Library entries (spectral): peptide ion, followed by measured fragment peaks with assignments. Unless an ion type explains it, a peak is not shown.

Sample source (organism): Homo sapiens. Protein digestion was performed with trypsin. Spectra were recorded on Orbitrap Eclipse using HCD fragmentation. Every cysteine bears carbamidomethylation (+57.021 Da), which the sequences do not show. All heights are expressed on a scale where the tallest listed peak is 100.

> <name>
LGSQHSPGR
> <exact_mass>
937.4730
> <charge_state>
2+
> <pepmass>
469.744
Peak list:
110.071:69 H immonium
171.112:26 b2
175.119:36 y1
277.145:32 y5^2
329.192:39 y3
413.203:85 y8^2
416.227:80 y4
460.739:39 p-H2O^2
553.284:100 y5
Match confidence: confident, 99%